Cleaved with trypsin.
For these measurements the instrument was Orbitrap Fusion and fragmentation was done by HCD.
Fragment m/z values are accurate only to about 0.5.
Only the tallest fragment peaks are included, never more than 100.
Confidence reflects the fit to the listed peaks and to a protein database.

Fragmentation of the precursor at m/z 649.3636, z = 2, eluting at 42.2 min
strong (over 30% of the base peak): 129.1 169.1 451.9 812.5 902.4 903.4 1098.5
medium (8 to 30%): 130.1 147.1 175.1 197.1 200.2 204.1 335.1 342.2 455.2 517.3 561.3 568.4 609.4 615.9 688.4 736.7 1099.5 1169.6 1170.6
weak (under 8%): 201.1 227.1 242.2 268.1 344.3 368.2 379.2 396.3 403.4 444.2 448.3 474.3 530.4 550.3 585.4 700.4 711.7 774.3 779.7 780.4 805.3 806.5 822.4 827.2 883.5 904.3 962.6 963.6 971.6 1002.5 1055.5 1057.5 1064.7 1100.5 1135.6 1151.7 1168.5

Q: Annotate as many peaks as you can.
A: {"147.1": "y1", "204.1": "y2", "335.1": "y3", "448.3": "y4", "561.3": "y5", "805.3": "y7", "403.4": "y7^2", "902.4": "y8", "451.9": "y8^2", "1098.5": "y10", "1169.6": "y11", "585.4": "y11^2", "200.2": "b2", "396.3": "b4", "963.6": "b9", "129.1": "y1-H2O", "379.2": "b4-NH3", "368.2": "a4", "903.4": "y8 isotope", "1099.5": "y10 isotope"}

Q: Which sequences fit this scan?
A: KAPVPEDLLMGK 99%

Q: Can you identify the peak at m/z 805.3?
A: m/z 805.3 is due to y7, that is, the last 7 residues (EDLLMGK), charge 1+.